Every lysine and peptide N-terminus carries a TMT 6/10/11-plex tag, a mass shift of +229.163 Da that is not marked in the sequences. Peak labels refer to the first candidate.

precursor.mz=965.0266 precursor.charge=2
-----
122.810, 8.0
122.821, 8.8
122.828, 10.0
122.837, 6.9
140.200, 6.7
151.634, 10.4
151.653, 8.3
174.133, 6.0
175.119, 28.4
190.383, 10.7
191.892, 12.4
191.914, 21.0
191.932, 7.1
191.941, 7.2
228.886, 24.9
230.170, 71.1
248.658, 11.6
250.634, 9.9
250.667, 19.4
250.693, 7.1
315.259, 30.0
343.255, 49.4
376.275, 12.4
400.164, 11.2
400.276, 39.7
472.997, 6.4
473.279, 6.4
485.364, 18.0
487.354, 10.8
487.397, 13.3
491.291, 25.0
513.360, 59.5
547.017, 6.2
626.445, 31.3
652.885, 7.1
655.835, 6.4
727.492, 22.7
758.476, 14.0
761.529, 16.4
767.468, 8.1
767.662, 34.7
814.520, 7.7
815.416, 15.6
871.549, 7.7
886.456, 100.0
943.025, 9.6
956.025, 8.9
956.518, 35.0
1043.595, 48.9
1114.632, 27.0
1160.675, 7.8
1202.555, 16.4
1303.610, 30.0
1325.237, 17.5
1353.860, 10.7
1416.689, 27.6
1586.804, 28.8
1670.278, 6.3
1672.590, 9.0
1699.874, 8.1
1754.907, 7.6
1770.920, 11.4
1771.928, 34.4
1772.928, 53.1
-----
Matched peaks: y_1+ = 175.119; y_8+ = 815.416; y_9+ = 886.456; y_13+ = 1202.555; y_14+ = 1303.610; y_15+ = 1416.689; y_17+ = 1586.804; b_1+ = 343.255; b_2+ = 400.276; b_3+ = 513.360; b_4+ = 626.445; b_5+ = 727.492; b_6+ = 814.520; b_7+ = 871.549; b_9+ = 1043.595; b_10+ = 1114.632; a_1+ = 315.259; a_3+ = 485.364; prec-H2O++ = 956.025; prec-NH3++ = 956.518; int(PGMN) = 400.164; whole tag = 230.170
Leading candidate: IGILTSGGDAPGMNAAVR (prob. 0.99)
PTMs: only the fixed ones; Elemental formula: C79[13C]4H142N23[15N]O26S; Precursor error: +1.8 ppm; Cleavages seen: 10 of 17; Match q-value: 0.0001; Protein: ATP-dependent 6-phosphofructokinase (pfkA, A0A0E3CQC0); Protein positions: 4-21; Residues whose order the peaks leave open: G8-D9, P11-V17

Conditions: Organism of origin: Lacticaseibacillus rhamnosus. Sample details: strain: BS-Pro-8 (KCTC 15876BP); material: bacterial vesicles (extracellular vesicles and cell-derived vesicles, pooled); method: TMT 6-plex, nano-LC C18, Orbitrap Exploris 480; tmt channels: extracellular vesicles and cell-derived vesicles. The sample was digested using trypsin. Fragmentation = HCD.